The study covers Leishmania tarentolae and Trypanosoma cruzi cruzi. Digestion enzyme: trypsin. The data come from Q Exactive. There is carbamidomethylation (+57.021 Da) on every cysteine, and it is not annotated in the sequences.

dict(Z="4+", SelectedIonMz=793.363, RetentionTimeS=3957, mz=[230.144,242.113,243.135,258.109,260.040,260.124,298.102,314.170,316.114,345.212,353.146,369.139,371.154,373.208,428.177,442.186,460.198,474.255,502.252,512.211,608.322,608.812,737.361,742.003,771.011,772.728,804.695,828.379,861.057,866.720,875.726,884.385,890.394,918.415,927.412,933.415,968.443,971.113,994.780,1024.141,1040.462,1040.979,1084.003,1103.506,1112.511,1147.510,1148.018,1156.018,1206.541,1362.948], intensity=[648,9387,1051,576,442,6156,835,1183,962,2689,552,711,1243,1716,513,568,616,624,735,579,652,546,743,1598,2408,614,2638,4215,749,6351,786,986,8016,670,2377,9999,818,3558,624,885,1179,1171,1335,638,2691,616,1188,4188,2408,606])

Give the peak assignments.
230.144 = y3++ | 608.322 = y9++ | 737.361 = y11++ | 968.443 = y15++ | 1040.462 = y17++ | 1084.003 = y18++ | 1112.511 = y19++ | 742.003 = y19+++ | 1156.018 = y20++ | 771.011 = y20+++ | 1206.541 = y21++ | 804.695 = y21+++ | 828.379 = y22+++ | 866.720 = y23+++ | 890.394 = y24+++ | 933.415 = y25+++ | 971.113 = y26+++ | 994.780 = y27+++ | 260.124 = b3 | 373.208 = b4 | 502.252 = b5 | 1103.506 = y19-H2O++ | 1147.510 = y20-NH3++ | 242.113 = b3-H2O | 345.212 = a4 | 474.255 = a5 | 243.135 = int. IE | 258.109 = int. EQ | 298.102 = int. EAD-H2O | 314.170 = int. AIE | 316.114 = int. EAD | 1148.018 = y20-NH3++ isotope

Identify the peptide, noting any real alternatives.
{"TSAIEADATSGSGSTTMEEEQRQQSERQR": "confident"}

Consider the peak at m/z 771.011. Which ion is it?
mz=771.011; ion=y20+++; description=the last 20 residues (SGSGSTTMEEEQRQQSERQR), charge 3+